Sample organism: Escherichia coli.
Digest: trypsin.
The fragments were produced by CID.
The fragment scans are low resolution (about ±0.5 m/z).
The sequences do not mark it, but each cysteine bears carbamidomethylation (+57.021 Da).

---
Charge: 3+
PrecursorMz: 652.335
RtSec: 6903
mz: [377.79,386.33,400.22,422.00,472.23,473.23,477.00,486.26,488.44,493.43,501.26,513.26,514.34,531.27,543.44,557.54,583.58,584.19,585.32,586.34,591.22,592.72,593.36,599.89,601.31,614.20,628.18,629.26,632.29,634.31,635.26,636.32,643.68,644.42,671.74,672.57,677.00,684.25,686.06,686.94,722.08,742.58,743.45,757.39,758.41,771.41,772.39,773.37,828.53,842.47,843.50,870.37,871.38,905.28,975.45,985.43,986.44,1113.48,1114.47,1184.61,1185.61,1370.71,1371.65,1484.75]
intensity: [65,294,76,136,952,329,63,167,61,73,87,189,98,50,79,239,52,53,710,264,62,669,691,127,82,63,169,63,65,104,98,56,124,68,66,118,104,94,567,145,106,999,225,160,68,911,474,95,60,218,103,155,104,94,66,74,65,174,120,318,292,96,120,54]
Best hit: WNVLDELDQAWLPVEK
Est. probability: 0.99
Modified residues: none
Source protein: 2,3-bisphosphoglycerate-dependent phosphoglycerate mutase (gpmA, P62709)
Protein positions: 68-83
Organism: Escherichia coli
Observed mass: 1953.983 Da
What each peak is: {"386.33": "y6++", "400.22": "b3", "422.00": "y7++", "472.23": "y4", "473.23": "y4 isotope", "486.26": "y8++", "493.43": "b8++", "513.26": "b4", "543.44": "y9++", "557.54": "b9++", "585.32": "y5", "586.34": "y5 isotope", "592.72": "b10++", "599.89": "y10++", "628.18": "b5", "629.26": "b5 isotope", "677.00": "b11-H2O++", "686.06": "b11++", "722.08": "y12++", "742.58": "b12++", "757.39": "b6", "758.41": "b6 isotope", "771.41": "y6", "772.39": "y6 isotope", "842.47": "y7", "843.50": "y7 isotope", "870.37": "b7", "871.38": "b7 isotope", "905.28": "b15++", "985.43": "b8", "1113.48": "b9", "1114.47": "b9 isotope", "1184.61": "b10", "1185.61": "b10 isotope", "1370.71": "b11"}